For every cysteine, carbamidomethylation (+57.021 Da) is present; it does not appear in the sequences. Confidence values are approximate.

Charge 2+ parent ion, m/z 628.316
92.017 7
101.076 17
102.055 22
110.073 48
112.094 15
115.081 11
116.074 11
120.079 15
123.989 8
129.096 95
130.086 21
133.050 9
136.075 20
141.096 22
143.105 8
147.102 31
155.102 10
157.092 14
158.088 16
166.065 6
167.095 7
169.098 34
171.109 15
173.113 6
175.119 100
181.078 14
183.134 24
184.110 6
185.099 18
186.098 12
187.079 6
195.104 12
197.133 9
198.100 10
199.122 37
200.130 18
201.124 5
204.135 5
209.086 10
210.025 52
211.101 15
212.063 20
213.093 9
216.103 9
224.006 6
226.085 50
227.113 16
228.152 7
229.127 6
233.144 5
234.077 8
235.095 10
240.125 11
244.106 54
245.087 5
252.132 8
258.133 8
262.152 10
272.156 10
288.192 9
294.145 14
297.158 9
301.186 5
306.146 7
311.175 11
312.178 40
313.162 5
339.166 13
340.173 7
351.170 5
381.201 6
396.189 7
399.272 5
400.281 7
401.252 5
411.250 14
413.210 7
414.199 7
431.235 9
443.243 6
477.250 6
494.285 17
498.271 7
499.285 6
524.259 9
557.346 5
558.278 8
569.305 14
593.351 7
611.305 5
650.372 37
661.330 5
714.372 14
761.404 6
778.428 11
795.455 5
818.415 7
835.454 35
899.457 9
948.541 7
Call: ENLGQGVM[+15.9949]VHR (prob. 99%)
Mods: oxidation on M8
Calculated mass: 1254.6139 Da
Intensity explained: 30%
Protein match: Epoxide hydrolase 1 (Ephx1, Q9D379)
Location: 376-386
Protein's organism: Mus musculus
Precursor neutral mass: 1254.617 Da
Peak identities: 102.055 [a1], 110.073 [H immonium], 175.119 [y1], 226.085 [b2-H2O], 312.178 [y2], 339.166 [b3-H2O], 396.189 [b4-H2O], 411.250 [y3], 413.210 [y7-NH3²⁺], 414.199 [b4], 494.285 [y4-CH4SO], 558.278 [y4], 593.351 [y5-CH4SO], 650.372 [y6-CH4SO], 714.372 [y6], 778.428 [y7-CH4SO], 835.454 [y8-CH4SO], 899.457 [y8], 948.541 [y9-CH4SO]

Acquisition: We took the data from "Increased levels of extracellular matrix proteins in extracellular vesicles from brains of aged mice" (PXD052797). In terms of species, the sample is from Mus musculus. Experimental condition: strain: C57BL/6J; material: brain extracellular vesicles. Digested with trypsin. Acquired on Q Exactive HF.